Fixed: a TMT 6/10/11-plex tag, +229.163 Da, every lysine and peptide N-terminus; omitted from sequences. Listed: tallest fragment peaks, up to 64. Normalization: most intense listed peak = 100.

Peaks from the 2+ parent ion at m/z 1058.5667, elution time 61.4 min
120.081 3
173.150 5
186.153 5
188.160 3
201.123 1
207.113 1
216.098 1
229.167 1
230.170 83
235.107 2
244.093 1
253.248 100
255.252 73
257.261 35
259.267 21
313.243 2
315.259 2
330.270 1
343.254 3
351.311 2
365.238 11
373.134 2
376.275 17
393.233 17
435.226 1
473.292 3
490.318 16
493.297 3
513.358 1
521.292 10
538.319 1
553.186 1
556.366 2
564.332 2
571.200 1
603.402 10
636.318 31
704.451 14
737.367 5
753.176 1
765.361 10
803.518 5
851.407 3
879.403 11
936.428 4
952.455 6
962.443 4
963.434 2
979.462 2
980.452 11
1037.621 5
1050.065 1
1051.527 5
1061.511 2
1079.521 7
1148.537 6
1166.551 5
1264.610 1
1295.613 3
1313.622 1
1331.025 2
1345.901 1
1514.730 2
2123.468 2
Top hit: YQDENTVSFVTLNK
Match probability: 99%
Modified residues: only the fixed ones; Elemental formula: C89[13C]8H152N20[15N]2O30; Precursor error: -3.1 ppm; Share of listed intensity explained: 52%; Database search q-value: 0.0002
Matched peaks: 376.275 y1; 490.318 y2; 603.402 y3; 704.451 y4; 803.518 y5; 1037.621 y7; 393.233 b1; 521.292 b2; 636.318 b3; 765.361 b4; 879.403 b5; 980.452 b6; 1079.521 b7; 1166.551 b8; 1313.622 b9; 473.292 y2-NH3; 962.443 b6-H2O; 963.434 b6-NH3; 1061.511 b7-H2O; 1148.537 b8-H2O; 1295.613 b9-H2O; 365.238 a1; 493.297 a2; 737.367 a4; 851.407 a5; 952.455 a6; 1051.527 a7; 1050.065 prec-NH3^2; 373.134 internal QDE; 435.226 internal TVSF; 120.081 F immonium; 230.170 cleaved tag

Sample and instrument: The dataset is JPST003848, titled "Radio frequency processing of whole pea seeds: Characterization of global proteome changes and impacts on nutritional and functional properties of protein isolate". Origin (species): Lathyrus oleraceus subsp. oleraceus. Sample conditions: material: seed protein isolate. The protease used was trypsin. The peptides were measured on Q Exactive.